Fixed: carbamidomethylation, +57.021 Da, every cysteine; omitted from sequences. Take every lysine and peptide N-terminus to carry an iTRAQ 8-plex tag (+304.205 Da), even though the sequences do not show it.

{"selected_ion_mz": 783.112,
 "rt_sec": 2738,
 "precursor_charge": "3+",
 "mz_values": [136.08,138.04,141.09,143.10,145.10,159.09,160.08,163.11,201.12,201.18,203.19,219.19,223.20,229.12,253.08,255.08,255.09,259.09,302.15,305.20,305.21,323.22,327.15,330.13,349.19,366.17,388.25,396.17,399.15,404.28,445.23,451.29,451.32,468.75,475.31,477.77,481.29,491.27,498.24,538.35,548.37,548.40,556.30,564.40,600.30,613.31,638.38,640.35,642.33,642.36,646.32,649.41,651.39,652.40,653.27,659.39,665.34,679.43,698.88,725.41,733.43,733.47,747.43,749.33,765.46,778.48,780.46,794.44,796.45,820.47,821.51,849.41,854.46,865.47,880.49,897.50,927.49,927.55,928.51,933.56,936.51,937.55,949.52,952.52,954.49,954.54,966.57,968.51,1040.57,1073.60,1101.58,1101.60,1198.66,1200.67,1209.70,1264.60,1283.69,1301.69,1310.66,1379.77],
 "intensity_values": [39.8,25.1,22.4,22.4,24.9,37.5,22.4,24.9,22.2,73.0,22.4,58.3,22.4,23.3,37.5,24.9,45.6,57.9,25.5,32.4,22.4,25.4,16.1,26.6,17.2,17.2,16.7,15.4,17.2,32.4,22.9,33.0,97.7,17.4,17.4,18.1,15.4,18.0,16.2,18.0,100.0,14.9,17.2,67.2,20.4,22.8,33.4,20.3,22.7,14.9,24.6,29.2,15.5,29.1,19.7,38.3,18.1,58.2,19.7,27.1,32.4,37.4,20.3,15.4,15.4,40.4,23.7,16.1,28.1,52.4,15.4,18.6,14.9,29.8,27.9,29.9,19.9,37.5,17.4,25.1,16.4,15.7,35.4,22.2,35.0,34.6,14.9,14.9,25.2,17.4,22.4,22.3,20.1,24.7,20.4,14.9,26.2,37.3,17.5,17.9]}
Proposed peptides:
1. VAYSATGFVTLLSGQPK (99%)
Mods: only the fixed ones | Calculated monoisotopic mass: 2346.3409 Da | Matched intensity: 27% | Order taken from the database: G14-Q15
Fragment matches: y1 (451.32) | y2 (548.37) | y4 (733.43) | y5 (820.47) | y6 (933.56) | b1 (404.28) | b2 (475.31) | b3 (638.38) | b4 (725.41) | b5 (796.45) | b6 (897.50) | b7 (954.54) | b8 (1101.58) | b9 (1200.67) | b10 (1301.69) | y3-NH3 (659.39) | y15-NH3++ (928.51) | b7-H2O (936.51) | b10-H2O (1283.69) | imm. Y (136.08)

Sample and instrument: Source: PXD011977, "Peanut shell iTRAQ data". Source species: Arachis hypogaea. Sample details: run type: fraction series; material: shell; extract: high-pH reversed-phase peptide fraction; itraq channels: mixed treatment conditions. Proteins were cut into peptides with trypsin. Instrument for these spectra: TripleTOF 5600.